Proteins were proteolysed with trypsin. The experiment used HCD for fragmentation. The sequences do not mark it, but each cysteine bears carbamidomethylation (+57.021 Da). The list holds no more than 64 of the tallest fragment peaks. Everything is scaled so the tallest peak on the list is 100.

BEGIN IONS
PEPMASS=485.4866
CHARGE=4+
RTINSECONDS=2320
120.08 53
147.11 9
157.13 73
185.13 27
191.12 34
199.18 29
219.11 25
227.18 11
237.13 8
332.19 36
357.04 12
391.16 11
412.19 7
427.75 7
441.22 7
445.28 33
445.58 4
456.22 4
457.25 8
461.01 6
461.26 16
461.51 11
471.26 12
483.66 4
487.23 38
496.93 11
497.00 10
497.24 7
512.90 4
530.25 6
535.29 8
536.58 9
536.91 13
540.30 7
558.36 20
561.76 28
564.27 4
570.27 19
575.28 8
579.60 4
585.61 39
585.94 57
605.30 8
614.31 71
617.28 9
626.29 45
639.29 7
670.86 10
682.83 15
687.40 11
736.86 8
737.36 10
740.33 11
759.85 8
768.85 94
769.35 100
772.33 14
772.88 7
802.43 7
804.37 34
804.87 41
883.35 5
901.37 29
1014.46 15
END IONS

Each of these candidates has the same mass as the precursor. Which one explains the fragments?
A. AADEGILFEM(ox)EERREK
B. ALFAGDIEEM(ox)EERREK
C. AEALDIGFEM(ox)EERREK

ALFAGDIEEM(ox)EERREK, choice B. Number of matched b and y ions: 3 for A, 14 for B and 3 for C.

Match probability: 99%
Fragment annotation: 120.08 imm. F, 147.11 y1, 157.13 a2, 185.13 b2, 332.19 b3, 391.16 internal FAGD, 497.24 y7^2, 512.90 y12^3, 536.58 y13^3, 536.91 y13^3 isotope, 561.76 y8^2, 575.28 b6, 585.61 y14^3, 585.94 y14^3 isotope, 617.28 y9-H2O^2, 626.29 y9^2, 682.83 y10^2, 740.33 y11^2, 759.85 y12-H2O^2, 768.85 y12^2, 769.35 y12^2 isotope, 804.37 y13^2, 804.87 y13^2 isotope